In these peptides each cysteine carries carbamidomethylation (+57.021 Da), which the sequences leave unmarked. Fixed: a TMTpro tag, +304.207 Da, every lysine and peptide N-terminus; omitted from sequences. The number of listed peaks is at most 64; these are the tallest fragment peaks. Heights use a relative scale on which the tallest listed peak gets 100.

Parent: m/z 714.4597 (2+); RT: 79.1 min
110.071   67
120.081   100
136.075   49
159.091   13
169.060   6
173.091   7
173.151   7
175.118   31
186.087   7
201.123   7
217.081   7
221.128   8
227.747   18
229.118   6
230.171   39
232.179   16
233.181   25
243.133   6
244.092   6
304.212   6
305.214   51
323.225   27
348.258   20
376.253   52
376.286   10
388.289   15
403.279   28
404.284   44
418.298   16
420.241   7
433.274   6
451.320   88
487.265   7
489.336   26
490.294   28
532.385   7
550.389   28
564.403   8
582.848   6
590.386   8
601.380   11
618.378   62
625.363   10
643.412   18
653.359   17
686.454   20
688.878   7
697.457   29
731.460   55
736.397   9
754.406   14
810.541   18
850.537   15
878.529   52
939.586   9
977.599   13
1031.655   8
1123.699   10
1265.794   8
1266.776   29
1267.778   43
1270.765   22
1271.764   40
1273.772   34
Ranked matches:
1) ALELFVK [confident]
Modified residues: only the fixed ones | Formula: C56[13C]14H116N10[15N]4O16 | Monoisotopic mass: 1426.9045 Da | Precursor error: +0.3 ppm | Explained intensity: 43% | Backbone bonds with an ion: 6 of 6 | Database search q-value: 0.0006 | Taxon: Homo sapiens | Precursor neutral mass: 1426.905 Da | Stretches of unproven order: none
Peaks accounted for: {"120.081": "Imm-F", "451.320": "y1", "618.378": "b3", "731.460": "b4", "376.253": "b1", "878.529": "b5", "305.214": "whole tag", "697.457": "y3", "550.389": "y2", "489.336": "b2", "348.258": "a1", "810.541": "y4", "850.537": "a5", "977.599": "b6", "939.586": "y5", "590.386": "a3"}

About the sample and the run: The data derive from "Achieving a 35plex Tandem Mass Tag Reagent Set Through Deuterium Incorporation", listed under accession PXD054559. Sample origin: Homo sapiens. Experimental condition: material: cells. The enzyme used for digestion was trypsin. The data were collected using HCD fragmentation.